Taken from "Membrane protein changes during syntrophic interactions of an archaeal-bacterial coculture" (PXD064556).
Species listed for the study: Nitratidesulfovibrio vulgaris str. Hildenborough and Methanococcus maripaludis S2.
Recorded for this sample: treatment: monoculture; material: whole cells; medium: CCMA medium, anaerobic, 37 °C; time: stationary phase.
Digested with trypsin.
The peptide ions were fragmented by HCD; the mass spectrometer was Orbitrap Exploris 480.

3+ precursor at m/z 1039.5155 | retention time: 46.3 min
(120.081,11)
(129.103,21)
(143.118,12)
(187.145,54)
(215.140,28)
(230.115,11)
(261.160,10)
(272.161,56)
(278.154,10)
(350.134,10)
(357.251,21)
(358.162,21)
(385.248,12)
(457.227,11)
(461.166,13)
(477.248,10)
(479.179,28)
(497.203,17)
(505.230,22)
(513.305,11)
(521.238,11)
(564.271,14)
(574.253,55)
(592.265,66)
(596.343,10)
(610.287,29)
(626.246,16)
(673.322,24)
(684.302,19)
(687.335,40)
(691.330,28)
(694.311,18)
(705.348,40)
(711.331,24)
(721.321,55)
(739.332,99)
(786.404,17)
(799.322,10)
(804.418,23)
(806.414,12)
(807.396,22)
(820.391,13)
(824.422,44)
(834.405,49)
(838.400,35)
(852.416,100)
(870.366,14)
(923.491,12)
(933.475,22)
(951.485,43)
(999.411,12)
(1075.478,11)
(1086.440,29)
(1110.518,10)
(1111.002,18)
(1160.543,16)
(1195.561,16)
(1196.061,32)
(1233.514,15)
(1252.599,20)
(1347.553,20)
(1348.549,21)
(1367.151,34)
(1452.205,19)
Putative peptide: TLGITQLAVAINKMDTVNFSEADYNEMK
ID confidence: 99%
Modifications: none
Molecular formula: C135H218N34O46S2
Explained intensity: 29%
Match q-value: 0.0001
Protein's organism: Methanococcus maripaludis
Measured neutral mass: 3115.525 Da
Order taken from the database: T1-L2, T5-L7, A8-V9, A10-V17, N25-E26, M27-K28
Explained peaks: {"278.154": "y2 +MK", "521.238": "y4 +NE", "684.302": "y5 +Y", "799.322": "y6 +D", "870.366": "y7 +A", "999.411": "y8 +E", "1086.440": "y9 +S", "1233.514": "y10 +F", "1347.553": "y11 +N", "1110.518": "y19(2+)", "1195.561": "y21(2+) +AV", "215.140": "b2 +TL", "272.161": "b3 +G", "385.248": "b4 +I", "129.103": "y1-H2O", "596.343": "b6-H2O", "187.145": "a2", "357.251": "a4", "350.134": "ADY internal", "479.179": "EADY internal", "120.081": "immonium F", "1196.061": "y21(2+) 13C", "1348.549": "y11 13C"}